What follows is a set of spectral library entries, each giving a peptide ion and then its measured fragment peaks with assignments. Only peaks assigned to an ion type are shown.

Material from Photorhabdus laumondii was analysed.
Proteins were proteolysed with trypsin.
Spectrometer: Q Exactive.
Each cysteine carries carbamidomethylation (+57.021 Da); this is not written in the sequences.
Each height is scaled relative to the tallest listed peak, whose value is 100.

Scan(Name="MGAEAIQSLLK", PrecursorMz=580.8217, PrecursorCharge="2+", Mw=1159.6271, ms2=[
    (84.08, 3, "imm(K-NH3)"),
    (86.10, 10, "imm(L/I)"),
    (101.07, 7, "imm(Q)"),
    (102.06, 4, "imm(E)"),
    (104.05, 100, "imm(M)"),
    (129.07, 10, "GA internal"),
    (129.10, 5, "y1-H2O+"),
    (130.09, 6, "y1-NH3+"),
    (147.11, 17, "y1+"),
    (161.07, 13, "a2+"),
    (173.09, 10, "AE-CO internal"),
    (189.07, 69, "b2+"),
    (201.09, 17, "AE internal"),
    (232.11, 3, "a3+"),
    (242.15, 4, "IQ internal"),
    (242.19, 2, "y2-H2O+"),
    (258.11, 10, "GAE internal"),
    (260.11, 44, "b3+"),
    (260.20, 11, "y2+"),
    (272.12, 8, "AEA internal"),
    (311.17, 3, "IQS-H2O internal"),
    (313.19, 3, "AIQ internal"),
    (329.15, 11, "GAEA internal"),
    (329.18, 5, "IQS internal"),
    (361.15, 6, "a4+"),
    (371.14, 5, "b4-H2O+"),
    (373.28, 5, "y3+"),
    (389.15, 7, "b4+"),
    (400.22, 2, "AIQS internal"),
    (442.23, 3, "EAIQ internal"),
    (460.19, 7, "b5+"),
    (460.31, 21, "y4+"),
    (570.36, 4, "y5-H2O+"),
    (571.35, 9, "y5-NH3+"),
    (571.82, 1, "prec-H2O++"),
    (588.37, 25, "y5+"),
    (701.46, 34, "y6+"),
    (772.49, 51, "y7+"),
    (883.52, 7, "y8-H2O+"),
    (901.54, 30, "y8+"),
    (972.57, 18, "y9+"),
    (1011.58, 4, "y10-H2O+"),
    (1029.59, 50, "y10+")
])
Confidence: firm, 99%